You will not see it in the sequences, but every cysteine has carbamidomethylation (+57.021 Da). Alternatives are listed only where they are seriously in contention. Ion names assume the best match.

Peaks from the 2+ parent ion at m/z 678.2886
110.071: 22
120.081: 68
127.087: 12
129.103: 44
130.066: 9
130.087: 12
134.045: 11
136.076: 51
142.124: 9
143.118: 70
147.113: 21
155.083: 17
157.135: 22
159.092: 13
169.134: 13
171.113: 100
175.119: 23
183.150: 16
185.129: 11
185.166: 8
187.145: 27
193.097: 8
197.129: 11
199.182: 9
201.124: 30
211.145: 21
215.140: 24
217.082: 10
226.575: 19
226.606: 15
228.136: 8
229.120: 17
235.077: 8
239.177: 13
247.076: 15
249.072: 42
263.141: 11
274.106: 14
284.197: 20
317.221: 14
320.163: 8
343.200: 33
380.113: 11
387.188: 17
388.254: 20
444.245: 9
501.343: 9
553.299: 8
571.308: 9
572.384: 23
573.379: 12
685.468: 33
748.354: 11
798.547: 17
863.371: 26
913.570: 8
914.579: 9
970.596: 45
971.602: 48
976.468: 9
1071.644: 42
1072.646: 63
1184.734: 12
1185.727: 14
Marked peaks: y1 +D 134.05; y2 +D 249.07; y3 +M 380.11; b6 748.35; b8 +DI 976.47; a2 217.08; F immonium 120.08
Sequence: DEKDLFDIMDD [80%]
Observed mass: 1354.563 Da

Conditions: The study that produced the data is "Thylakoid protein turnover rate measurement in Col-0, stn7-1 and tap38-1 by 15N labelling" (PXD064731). The sample was sourced from Arabidopsis thaliana. The sample: strain: Col-0; genotype: wild type; treatment: 15N metabolic labelling. Cleaved with trypsin. The fragmentation method was HCD, and the measurements were made on Orbitrap Exploris 240.